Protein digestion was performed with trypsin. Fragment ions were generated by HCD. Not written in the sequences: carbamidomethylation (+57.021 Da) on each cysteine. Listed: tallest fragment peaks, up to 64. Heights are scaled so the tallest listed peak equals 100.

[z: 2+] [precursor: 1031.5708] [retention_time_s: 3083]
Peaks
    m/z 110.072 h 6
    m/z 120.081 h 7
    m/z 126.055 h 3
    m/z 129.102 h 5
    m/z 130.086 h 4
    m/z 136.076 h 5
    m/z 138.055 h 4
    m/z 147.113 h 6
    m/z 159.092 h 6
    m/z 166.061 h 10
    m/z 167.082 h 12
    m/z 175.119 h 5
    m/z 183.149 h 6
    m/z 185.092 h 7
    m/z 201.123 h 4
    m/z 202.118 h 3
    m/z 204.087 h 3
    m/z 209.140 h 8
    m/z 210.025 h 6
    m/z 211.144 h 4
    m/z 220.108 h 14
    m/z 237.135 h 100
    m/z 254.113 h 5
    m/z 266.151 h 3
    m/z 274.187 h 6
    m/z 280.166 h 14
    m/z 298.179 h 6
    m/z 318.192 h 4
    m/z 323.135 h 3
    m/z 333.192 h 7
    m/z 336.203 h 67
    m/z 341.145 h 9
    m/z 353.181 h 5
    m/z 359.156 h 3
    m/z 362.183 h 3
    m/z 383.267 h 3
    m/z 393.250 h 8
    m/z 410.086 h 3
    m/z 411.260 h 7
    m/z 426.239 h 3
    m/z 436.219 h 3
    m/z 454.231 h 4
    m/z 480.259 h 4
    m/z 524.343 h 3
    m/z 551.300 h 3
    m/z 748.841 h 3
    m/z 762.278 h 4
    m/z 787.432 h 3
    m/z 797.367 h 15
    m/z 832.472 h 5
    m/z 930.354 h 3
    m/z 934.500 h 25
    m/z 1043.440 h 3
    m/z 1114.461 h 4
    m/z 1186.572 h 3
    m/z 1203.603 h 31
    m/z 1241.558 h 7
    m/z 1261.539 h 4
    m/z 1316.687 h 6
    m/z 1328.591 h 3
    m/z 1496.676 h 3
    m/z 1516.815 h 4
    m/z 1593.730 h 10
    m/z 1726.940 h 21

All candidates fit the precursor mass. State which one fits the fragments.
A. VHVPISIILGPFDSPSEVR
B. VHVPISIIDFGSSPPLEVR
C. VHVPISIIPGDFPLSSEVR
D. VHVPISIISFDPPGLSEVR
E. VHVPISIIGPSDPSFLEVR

VHVPISIIPGDFPLSSEVR, candidate C.

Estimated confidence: 0.99
Ion assignments:
110.072,imm H
120.081,imm F
175.119,y1
183.149,int PI-CO
201.123,int IS
209.140,a2
211.144,int PI
237.135,b2
274.187,y2
280.166,int PIS-H2O
298.179,int PIS
318.192,b3-H2O
336.203,b3
411.260,int PISI
524.343,int PISII
787.432,y7
934.500,y8
1186.572,y11-NH3
1203.603,y11
1316.687,y12
1516.815,y14
1726.940,y16